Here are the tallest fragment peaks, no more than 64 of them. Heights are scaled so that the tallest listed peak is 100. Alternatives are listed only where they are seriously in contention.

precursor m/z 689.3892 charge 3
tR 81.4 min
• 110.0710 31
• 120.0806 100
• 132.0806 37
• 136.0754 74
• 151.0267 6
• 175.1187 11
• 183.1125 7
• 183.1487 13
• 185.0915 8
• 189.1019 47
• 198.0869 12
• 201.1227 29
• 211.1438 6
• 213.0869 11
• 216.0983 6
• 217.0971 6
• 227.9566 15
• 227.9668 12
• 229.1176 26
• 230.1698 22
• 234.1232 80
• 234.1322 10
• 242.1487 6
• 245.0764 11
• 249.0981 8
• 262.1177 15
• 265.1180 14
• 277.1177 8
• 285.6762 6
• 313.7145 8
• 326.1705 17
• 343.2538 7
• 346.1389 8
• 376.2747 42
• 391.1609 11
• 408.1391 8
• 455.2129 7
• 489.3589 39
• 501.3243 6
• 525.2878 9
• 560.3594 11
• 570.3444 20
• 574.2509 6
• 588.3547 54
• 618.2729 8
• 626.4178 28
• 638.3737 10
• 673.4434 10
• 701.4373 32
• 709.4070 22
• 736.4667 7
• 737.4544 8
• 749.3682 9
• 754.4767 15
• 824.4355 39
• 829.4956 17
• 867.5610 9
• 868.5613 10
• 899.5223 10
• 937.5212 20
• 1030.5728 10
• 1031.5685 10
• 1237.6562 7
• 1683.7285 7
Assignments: 175.1187 [y1] | 525.2878 [y4] | 638.3737 [y5] | 709.4070 [y6] | 824.4355 [y7] | 937.5212 [y8] | 1237.6562 [y11] | 343.2538 [b1] | 501.3243 [b3] | 588.3547 [b4] | 701.4373 [b5] | 829.4956 [b6] | 1030.5728 [b8] | 570.3444 [b4-H2O] | 560.3594 [a4] | 673.4434 [a5] | 110.0710 [Imm-H] | 230.1698 [tag ion] | 1031.5685 [b8 iso1]
Match: [TMT6plex]-ITGSIQSNVIDAINHVR (99%)
PTMs: a TMT 6/10/11-plex tag on the N-terminus; Monoisotopic mass: 2065.1483 Da; Mass error: -1.2 ppm

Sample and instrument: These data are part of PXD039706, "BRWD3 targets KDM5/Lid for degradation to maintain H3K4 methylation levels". Sampled organism(s): Drosophila melanogaster. Experimental condition: material: embryos; time: 18-24 h after egg laying; extract: anti-HA immunoprecipitation; mixed conditions: BRWD3-HA IP and Oregon-R control IP, 3 replicates each. Proteolysis was carried out with trypsin. These are HCD spectra acquired on Orbitrap Fusion.